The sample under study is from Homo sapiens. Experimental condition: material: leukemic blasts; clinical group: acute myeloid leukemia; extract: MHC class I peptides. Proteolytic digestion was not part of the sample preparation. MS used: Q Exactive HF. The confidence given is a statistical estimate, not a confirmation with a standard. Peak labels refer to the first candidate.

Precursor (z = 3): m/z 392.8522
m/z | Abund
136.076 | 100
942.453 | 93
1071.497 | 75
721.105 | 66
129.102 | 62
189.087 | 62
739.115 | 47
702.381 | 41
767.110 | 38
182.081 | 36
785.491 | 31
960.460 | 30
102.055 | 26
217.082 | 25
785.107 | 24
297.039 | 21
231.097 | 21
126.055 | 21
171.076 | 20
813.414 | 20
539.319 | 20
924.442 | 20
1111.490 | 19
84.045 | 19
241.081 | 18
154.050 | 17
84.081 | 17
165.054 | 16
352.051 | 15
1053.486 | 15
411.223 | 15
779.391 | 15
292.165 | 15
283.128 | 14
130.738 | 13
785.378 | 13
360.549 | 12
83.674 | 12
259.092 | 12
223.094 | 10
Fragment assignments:
| m/z | ion |
|---|---|
| 182.081 | y(1) +Y |
| 283.128 | y(2) +T |
| 411.223 | y(3) +K |
| 539.319 | y(4) +K |
| 702.381 | y(5) +Y |
| 960.460 | y(7) +EE |
| 217.082 | b(2) +SE |
| 813.414 | y(6)-H2O |
| 942.453 | y(7)-H2O |
| 1071.497 | y(8)-H2O |
| 189.087 | a(2) |
| 231.097 | int EE-CO |
| 241.081 | int EE-H2O |
| 259.092 | int EE |
| 292.165 | int YK |
| 84.045 | E-H2O immonium |
| 84.081 | K-NH3 immonium |
| 102.055 | E immonium |
| 136.076 | Y immonium |
Proposed sequence: SEEEYKKTY
Confidence in the match: 99%
Close rivals: n/a
Elemental formula: C52H77N11O20
Theoretical neutral mass: 1175.5346 Da
Explained intensity: 56%
Bonds covered: 6 of 8
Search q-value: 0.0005
Protein: Histone-lysine N-methyltransferase SETD2 (SETD2, Q9BYW2)
Taxon: Homo sapiens
Neutral mass: 1175.535 Da
Residues the ladder does not order: S1-E2